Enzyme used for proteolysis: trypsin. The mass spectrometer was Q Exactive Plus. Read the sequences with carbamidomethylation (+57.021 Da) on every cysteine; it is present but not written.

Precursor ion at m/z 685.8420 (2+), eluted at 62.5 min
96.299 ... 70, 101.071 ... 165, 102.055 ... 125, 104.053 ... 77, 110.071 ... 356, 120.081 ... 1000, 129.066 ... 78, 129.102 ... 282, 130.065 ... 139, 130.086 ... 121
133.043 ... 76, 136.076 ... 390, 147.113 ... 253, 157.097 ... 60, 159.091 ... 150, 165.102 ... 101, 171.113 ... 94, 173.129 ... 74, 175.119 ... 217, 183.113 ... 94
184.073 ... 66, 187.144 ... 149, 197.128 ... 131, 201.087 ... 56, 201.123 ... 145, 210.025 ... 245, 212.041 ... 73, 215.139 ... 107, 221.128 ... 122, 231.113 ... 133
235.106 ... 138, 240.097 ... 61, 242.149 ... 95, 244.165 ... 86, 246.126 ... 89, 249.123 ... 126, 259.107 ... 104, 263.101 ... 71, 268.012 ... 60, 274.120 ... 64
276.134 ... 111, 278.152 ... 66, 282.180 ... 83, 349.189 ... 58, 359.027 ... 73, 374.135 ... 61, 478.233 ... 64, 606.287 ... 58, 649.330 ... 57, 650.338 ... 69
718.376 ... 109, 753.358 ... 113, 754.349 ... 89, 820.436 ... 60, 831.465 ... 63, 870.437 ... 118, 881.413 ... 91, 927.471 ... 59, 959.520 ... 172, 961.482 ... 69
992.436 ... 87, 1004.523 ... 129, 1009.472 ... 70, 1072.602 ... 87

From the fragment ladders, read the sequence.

The 2+ precursor ion, m/z 685.8420, has neutral mass 1369.669 Da.

With water plus a proton (19.018) as the starting point, the y ladder from the C-terminus reads:
y1 147.113: +128.095 = K
y2 278.152: +131.039 = M
y3 349.189: +71.037 = A
y4 478.233: +129.044 = E
y5 606.287: +128.054 = Q
y6 753.358: +147.071 = F
y7 881.413: +128.055 = Q
y8 1009.472: +128.059 = Q
Difference between MH+ and the last y ion: 361.20 = an unread stretch

That gives [gap 361.20]QQFQEAMK; these steps do not settle the rest.

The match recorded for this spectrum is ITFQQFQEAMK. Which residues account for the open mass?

ITF accounts for the 361.20 gap (calc. 361.200).
Calculated mass 1369.670 Da; observed 1369.669 Da.

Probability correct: 99%
What each peak is: 101.071 = Imm-Q | 102.055 = Imm-E | 104.053 = Imm-M | 120.081 = Imm-F | 129.102 = y1-18 | 130.086 = y1-17 | 147.113 = y1 | 187.144 = a2 | 197.128 = b2-18 | 215.139 = b2 | 278.152 = y2 | 349.189 = y3 | 478.233 = y4 | 606.287 = y5 | 753.358 = y6 | 881.413 = y7 | 992.436 = y8-17 | 1009.472 = y8